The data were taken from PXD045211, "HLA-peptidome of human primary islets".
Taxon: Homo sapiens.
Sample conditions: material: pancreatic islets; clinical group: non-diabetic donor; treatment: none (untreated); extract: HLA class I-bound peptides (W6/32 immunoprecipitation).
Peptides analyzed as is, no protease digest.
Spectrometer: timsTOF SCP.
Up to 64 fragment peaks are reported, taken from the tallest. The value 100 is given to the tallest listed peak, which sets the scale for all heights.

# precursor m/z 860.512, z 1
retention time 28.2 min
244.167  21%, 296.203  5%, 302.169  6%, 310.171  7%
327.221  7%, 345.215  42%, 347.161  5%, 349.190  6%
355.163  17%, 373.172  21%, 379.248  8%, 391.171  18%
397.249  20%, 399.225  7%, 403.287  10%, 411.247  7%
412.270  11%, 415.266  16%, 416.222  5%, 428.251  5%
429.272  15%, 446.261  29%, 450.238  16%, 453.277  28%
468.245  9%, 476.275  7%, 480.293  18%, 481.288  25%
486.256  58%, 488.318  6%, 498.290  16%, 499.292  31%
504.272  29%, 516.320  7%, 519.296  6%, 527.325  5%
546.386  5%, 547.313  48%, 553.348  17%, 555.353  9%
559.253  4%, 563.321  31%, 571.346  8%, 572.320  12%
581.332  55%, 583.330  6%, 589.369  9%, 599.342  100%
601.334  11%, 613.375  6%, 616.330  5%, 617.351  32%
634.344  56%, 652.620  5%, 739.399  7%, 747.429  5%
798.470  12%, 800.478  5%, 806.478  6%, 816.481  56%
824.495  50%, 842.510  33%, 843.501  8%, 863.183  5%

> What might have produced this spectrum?
- LISTTTPK 0.99

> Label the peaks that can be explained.
244.167 y2 | 302.169 int. IST | 345.215 y3 | 397.249 b4-18 | 428.251 y4-18 | 446.261 y4 | 498.290 b5-18 | 547.313 y5 | 599.342 b6-18 | 616.330 y6-18 | 617.351 b6 | 634.344 y6 | 747.429 y7 | 842.510 precursor-18 | 843.501 precursor-18 M+1

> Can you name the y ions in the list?
y2, y3, y4, y5, y6 and y7.

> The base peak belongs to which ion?
m/z 599.342, ion b6-18, the first 6 residues (LISTTT), charge 1+ after loss of water.

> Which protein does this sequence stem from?
Myoregulin (MRLN, P0DMT0), residues 8 to 15.